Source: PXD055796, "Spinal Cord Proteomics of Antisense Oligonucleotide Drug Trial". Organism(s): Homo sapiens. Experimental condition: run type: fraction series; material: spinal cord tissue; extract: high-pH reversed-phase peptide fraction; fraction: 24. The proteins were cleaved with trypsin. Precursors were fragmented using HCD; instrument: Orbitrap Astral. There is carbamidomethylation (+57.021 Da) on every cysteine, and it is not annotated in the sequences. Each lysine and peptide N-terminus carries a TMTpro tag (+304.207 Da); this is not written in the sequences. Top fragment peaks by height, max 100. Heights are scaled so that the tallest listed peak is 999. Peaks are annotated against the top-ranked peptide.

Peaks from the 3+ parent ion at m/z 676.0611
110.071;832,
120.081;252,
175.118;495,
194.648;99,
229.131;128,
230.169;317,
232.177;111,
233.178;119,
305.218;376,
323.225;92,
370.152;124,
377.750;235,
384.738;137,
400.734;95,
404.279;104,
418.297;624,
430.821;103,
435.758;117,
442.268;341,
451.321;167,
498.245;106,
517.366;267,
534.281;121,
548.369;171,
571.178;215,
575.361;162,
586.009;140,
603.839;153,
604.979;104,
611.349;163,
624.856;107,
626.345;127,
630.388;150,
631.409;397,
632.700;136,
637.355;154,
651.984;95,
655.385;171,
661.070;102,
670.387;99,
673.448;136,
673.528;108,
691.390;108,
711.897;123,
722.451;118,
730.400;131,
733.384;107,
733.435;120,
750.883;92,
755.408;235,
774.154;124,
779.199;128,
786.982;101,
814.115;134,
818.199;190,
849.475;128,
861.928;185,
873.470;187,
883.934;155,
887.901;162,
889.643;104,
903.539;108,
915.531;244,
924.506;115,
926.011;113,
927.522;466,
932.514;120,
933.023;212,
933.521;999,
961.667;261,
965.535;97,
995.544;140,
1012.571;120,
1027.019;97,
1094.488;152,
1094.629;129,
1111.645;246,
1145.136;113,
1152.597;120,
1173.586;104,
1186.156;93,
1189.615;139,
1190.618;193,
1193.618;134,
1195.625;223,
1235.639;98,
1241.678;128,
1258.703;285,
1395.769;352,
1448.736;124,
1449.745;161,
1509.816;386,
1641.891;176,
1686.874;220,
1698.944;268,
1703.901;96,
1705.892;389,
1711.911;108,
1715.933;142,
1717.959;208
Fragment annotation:
immonium H 110.071
immonium F 120.081
y1 175.118
y3++ 377.750
b4++ 384.738
b1 418.297
y4++ 442.268
VNHF internal 498.245
b2 517.366
b3 631.409
p-NH3+++ 670.387
y9++ 755.408
b5 915.531
y5-NH3 995.544
y5 1012.571
y6-NH3 1094.629
y6 1111.645
y7-NH3 1241.678
y7 1258.703
y8 1395.769
y9 1509.816
First choice: LVNHFVEEFKR
How sure: 0.99
PTMs: only the fixed ones | Formula: C82[13C]14H150N20[15N]4O23 | Theoretical neutral mass: 2025.1657 Da | Precursor mass error: -2.1 ppm | Intensity explained: 32% | Cleavages seen: 9 of 10 | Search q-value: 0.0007 | Protein's organism: Homo sapiens